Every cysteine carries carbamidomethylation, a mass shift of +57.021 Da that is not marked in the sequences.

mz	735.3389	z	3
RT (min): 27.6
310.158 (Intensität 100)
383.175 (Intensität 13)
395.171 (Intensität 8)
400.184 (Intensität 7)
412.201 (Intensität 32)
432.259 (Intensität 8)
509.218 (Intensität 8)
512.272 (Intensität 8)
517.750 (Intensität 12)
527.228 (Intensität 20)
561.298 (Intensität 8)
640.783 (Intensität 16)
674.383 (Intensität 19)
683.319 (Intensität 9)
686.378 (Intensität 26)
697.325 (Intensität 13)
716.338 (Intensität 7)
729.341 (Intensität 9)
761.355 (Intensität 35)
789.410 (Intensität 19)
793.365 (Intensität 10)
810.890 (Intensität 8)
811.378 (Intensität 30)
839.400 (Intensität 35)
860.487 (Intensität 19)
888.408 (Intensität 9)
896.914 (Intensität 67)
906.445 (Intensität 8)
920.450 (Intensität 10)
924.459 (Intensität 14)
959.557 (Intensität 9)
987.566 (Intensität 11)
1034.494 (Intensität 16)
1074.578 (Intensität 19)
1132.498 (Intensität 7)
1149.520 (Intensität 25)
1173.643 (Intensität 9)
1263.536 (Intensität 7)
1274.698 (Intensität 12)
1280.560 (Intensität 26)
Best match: GK(bio)DGVGAIMDNMDLEREK
Probability: 85%
Competing matches: none
Chemical formula: C90H150N26O32S3
Theoretical neutral mass: 2203.0072 Da
Error: -5.6 ppm
Share of listed intensity explained: 68%
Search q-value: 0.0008
Protein match: Elongation factor G 1 (fusA1, Q1D9P5)
Position in protein: 45-62
Precursor neutral mass: 2202.995 Da
Peak annotations:
* 432.259 = y3 +REK
* 561.298 = y4 +E
* 674.383 = y5 +L
* 789.410 = y6 +D
* 920.450 = y7 +M
* 1034.494 = y8 +N
* 517.750 = y8++
* 1149.520 = y9 +D
* 1280.560 = y10 +M
* 640.783 = y10++
* 697.325 = y11++ +I
* 761.355 = y13++ +GA
* 810.890 = y14++ +V
* 839.400 = y15++ +G
* 896.914 = y16++ +D
* 716.338 = y17+++ +K(bio)
* 412.201 = b2 +GK(bio)
* 527.228 = b3 +D
* 683.319 = b5 +GV
* 811.378 = b7 +GA
* 924.459 = b8 +I
* 1132.498 = y9-NH3
* 1263.536 = y10-NH3
* 888.408 = y16-NH3++
* 395.171 = b2-NH3
* 509.218 = b3-H2O
* 793.365 = b7-H2O
* 906.445 = b8-H2O
* 729.341 = precursor-H2O+++

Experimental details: Species sampled: Myxococcus xanthus. Sample details: material: cells; treatment: biotin 100 µM and cephalexin 35 µg/ml; time: 4 h; medium: 1% CTT liquid medium; extract: streptavidin enrichment of biotinylated proteins, on-bead tryptic digest. Proteolytic enzyme: trypsin. Note that the data were acquired on Orbitrap Exploris 480 with HCD fragmentation.